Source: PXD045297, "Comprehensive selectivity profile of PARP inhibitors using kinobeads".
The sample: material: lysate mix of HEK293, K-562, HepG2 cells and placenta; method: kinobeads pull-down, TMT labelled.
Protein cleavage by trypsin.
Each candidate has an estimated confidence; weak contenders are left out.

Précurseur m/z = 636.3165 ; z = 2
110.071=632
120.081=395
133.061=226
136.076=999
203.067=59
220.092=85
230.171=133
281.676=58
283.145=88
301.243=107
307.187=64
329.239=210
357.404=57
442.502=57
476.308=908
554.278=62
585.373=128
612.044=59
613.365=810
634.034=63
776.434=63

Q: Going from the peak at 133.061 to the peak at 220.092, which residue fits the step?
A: The gap comes to 87.031. The residue that fits is serine (S), residue mass 87.032.

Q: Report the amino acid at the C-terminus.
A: It is asparagine (N).

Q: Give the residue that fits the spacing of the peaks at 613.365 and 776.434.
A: Observed 163.069, residue mass 163.063, matched to tyrosine (Y).

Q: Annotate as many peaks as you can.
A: 133.061 is y1 +N; 220.092 is y2 +S; 329.239 is b1 +(tmt)-V; 476.308 is b2 +F; 613.365 is b3 +H; 776.434 is b4 +Y; 203.067 is y2-NH3; 301.243 is a1; 585.373 is a3; 110.071 is immonium H; 120.081 is immonium F; 136.076 is immonium Y; 230.171 is tag ion

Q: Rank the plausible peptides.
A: (tmt)-VFHYFESN
Assignment confidence: 0.99